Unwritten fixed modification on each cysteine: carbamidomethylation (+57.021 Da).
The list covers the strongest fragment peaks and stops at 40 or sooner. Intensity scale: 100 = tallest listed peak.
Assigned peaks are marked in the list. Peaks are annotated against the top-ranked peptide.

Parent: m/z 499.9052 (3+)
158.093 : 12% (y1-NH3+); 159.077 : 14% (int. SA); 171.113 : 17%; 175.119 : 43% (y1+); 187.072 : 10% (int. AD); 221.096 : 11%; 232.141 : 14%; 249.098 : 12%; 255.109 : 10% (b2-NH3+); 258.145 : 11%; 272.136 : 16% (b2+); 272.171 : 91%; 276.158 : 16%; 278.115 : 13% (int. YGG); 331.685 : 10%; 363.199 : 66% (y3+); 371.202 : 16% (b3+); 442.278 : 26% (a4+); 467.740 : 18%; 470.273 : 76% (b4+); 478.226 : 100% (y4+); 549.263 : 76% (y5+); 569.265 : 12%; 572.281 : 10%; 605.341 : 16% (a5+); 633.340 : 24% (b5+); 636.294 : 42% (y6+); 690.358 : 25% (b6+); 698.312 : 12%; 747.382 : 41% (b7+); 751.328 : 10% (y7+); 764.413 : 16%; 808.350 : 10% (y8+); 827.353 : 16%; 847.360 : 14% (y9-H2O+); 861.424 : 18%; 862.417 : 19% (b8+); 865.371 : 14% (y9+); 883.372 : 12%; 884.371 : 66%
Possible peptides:
- DRVVYGGN[Deamidated]SADSTR	high
Mods: deamidation on N8 | Error: +5.5 ppm | Explained intensity: 66% | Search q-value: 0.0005 | Order not fixed by the main ion series: D1-R2, S12-T13

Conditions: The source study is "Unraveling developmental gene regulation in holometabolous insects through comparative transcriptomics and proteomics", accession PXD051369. Organism(s): Bombyx mori. Sample details: material: whole animal; time: egg, freshly laid (white); stage: egg. The sample was digested using trypsin. Peptides were fragmented with HCD and the spectra were recorded on Orbitrap Exploris 480.